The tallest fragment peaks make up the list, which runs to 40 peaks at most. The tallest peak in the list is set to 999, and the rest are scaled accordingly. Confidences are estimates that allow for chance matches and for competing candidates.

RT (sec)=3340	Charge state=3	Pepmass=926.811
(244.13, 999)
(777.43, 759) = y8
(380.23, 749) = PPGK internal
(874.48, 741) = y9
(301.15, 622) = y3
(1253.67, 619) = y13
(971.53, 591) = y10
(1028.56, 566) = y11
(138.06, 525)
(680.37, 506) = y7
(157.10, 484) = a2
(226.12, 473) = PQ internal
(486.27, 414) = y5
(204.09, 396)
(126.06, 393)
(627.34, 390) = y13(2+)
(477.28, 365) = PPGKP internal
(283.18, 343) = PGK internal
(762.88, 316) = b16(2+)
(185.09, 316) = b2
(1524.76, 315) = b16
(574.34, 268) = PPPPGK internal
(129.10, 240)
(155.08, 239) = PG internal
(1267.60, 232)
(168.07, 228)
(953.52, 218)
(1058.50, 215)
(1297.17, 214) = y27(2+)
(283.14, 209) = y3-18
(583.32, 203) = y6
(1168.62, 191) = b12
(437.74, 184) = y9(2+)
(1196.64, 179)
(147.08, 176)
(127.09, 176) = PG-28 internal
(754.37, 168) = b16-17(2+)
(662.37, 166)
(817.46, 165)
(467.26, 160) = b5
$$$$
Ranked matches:
1) SPPGKPQGPPPQGGNQPQGPPPPPGKPQG with an M+1 precursor [0.90]
Chemical formula: C123H189N37O37
Monoisotopic mass: 2776.4045 Da
Measured neutral mass: 2777.411 Da (M+1 peak)

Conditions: The material is from Homo sapiens. Precursors were fragmented using HCD.